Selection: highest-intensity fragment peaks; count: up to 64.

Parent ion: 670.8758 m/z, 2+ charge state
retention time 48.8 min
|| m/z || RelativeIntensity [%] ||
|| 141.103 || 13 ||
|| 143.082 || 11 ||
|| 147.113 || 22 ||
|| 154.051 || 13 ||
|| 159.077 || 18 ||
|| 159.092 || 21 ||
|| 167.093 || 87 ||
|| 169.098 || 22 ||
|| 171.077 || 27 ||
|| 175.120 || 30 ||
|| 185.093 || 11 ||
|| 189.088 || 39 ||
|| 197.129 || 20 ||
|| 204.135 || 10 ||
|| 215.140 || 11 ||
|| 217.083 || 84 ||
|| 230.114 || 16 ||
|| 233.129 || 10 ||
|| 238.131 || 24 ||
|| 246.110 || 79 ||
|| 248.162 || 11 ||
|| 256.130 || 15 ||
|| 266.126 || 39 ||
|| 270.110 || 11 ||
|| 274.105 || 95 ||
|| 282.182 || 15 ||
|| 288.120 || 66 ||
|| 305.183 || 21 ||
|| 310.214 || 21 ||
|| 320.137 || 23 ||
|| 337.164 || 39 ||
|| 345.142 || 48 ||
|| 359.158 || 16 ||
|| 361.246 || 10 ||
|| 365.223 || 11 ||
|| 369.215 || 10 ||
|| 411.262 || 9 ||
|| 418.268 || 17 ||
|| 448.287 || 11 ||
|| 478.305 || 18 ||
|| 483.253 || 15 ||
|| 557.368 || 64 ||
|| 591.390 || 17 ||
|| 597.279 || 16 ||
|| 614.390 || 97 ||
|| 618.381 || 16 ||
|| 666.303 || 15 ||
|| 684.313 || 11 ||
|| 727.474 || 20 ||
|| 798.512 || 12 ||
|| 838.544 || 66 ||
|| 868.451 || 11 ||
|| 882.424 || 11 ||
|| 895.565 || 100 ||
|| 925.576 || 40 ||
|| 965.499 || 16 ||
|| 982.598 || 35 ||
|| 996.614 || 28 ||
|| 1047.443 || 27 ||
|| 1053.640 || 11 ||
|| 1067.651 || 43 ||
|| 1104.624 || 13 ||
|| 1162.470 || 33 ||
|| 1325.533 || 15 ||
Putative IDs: none found

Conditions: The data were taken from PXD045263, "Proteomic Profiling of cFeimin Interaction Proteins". The sample derives from Homo sapiens. Adenoviral overexpression of Flag-cFeimin in HSkMC, 48 h differentiation, anti-DYKDDDK agarose pull-down, Coomassie SDS-PAGE, gel regions 50-75 kDa and 75-150 kDa excised for in-gel digestion and LC-MS/MS on Orbitrap Fusion. Protease used: trypsin. Precursors were fragmented using HCD; instrument: Orbitrap Fusion.